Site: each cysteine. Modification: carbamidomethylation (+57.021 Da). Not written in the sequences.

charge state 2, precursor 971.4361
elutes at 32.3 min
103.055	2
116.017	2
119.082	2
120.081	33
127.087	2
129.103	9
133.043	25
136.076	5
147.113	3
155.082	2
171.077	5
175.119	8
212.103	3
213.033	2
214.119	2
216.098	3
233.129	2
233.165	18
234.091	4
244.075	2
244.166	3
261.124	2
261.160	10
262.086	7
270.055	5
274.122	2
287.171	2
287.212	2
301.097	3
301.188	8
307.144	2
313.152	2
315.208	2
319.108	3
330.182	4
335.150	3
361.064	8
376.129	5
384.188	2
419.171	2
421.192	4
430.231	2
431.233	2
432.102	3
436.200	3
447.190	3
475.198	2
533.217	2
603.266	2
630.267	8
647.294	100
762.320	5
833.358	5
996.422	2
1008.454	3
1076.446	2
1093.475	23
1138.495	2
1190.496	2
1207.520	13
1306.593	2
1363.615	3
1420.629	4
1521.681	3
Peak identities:
* 175.12 = y1 +R
* 335.15 = y2 +C
* 436.20 = y3 +T
* 647.29 = y5 +PN
* 762.32 = y6 +D
* 833.36 = y7 +A
* 996.42 = y8 +Y
* 1093.48 = y9 +P
* 1207.52 = y10 +N
* 1306.59 = y11 +V
* 1363.62 = y12 +G
* 1420.63 = y13 +G
* 1521.68 = y14 +T
* 261.16 = b2 +FL
* 421.19 = b3 +C
* 419.17 = y3-NH3
* 533.22 = y4-NH3
* 630.27 = y5-NH3
* 1076.45 = y9-NH3
* 1190.50 = y10-NH3
* 233.17 = a2
* 212.10 = NP internal
* 214.12 = VN internal
* 216.10 = NT internal
* 233.13 = PY-CO internal
* 234.09 = CT-CO internal
* 244.08 = CT-H2O internal
* 261.12 = PY internal
* 262.09 = CT internal
* 274.12 = LC internal
* 301.10 = CTG-H2O internal
* 313.15 = PNT internal
* 319.11 = CTG internal
* 376.13 = NTC internal
* 447.19 = PYAD internal
* 120.08 = imm F
* 133.04 = imm C(cam)
* 136.08 = imm Y
Top hit: FLCTGGVNPYADPNTCR
Assignment confidence: 0.99
Mods: only the fixed ones | Calculated monoisotopic mass: 1940.8509 Da | Error: +3.5 ppm | Share of listed intensity explained: 80% | Cleavages seen: 14 of 16 | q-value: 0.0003

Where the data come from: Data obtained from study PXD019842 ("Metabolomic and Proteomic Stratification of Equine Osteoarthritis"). Sample origin: Equus caballus. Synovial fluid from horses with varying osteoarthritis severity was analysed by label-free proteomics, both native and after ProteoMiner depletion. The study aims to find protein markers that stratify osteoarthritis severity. The sample: material: synovial fluid; extract: native (no depletion). Protein digestion was performed with trypsin. Acquisition instrument: Q Exactive.